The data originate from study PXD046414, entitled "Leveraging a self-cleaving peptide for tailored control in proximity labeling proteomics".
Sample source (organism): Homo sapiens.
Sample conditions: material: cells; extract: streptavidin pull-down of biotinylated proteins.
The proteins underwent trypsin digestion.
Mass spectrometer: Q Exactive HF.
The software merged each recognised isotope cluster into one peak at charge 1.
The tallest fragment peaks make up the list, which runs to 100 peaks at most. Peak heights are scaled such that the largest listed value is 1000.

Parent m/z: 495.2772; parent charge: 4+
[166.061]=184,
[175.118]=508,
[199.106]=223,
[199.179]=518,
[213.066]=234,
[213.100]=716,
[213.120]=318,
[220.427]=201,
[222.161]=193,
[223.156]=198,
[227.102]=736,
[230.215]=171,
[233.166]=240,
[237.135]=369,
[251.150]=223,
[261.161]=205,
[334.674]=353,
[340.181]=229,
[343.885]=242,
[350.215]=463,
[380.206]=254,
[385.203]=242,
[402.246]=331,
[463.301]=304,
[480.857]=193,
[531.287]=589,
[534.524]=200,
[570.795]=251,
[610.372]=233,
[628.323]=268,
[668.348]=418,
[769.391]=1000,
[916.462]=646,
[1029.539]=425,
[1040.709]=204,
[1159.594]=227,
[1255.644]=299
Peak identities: 175.118 -> y1; 199.106 -> internal PE-CO; 199.179 -> a2; 223.156 -> internal HL-CO; 227.102 -> internal PE; 233.166 -> internal LF-CO; 237.135 -> internal VH; 251.150 -> internal HL; 261.161 -> internal LF; 334.674 -> y5^2; 350.215 -> internal LVH; 385.203 -> y6^2; 402.246 -> y3; 463.301 -> b4; 531.287 -> y4; 570.795 -> y9-H2O^2; 628.323 -> y10^2; 668.348 -> y5; 769.391 -> y6; 916.462 -> y7; 1029.539 -> y8; 1255.644 -> y10
Candidate sequences:
  LLVHLFPELFTHENLR	99%
Formula: C94H144N24O23
Matched intensity: 70%
Bond coverage: 9 of 15
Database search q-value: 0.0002
Protein: BEN domain-containing protein 3 (BEND3, Q5T5X7)
Location: 577-592
Species: Homo sapiens
Measured neutral mass: 1977.080 Da